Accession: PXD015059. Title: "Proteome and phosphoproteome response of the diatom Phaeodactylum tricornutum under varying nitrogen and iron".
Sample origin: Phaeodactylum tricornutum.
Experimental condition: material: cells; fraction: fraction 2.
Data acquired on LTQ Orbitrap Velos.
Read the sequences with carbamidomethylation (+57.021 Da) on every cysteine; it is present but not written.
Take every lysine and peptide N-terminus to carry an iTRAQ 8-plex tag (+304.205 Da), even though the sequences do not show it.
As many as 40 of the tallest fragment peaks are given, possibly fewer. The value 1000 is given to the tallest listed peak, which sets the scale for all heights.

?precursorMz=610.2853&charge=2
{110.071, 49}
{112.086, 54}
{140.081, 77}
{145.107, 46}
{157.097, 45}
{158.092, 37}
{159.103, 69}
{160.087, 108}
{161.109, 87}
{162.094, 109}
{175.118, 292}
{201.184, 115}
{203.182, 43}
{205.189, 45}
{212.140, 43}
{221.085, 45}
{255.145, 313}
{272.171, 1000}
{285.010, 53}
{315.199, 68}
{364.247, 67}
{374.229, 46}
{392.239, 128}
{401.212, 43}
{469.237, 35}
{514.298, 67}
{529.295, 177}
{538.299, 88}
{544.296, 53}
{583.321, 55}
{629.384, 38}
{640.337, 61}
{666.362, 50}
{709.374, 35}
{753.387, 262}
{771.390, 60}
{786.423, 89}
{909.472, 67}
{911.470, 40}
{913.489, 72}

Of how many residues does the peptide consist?
The peptide has 7 residues.

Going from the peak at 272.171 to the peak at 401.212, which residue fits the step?
Spacing 129.041 -> glutamate (E), residue mass 129.043.

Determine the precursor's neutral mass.
That works out to 1218.556 Da: (m/z − 1.00728) × 2.

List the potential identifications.
- SM[Oxidation]S[Phospho]IEPR [95%]

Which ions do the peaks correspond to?
* 175.118 = y1
* 272.171 = y2
* 401.212 = y3
* 514.298 = y4
* 392.239 = b1
* 158.092 = y1-NH3
* 255.145 = y2-NH3
* 583.321 = y5-H3PO4
* 364.247 = a1
* 112.086 = imm. R-NH3

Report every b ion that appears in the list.
b1.

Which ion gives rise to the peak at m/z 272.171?
The ion observed at m/z 272.171 is y2. It represents the last 2 residues (PR), charge 1+.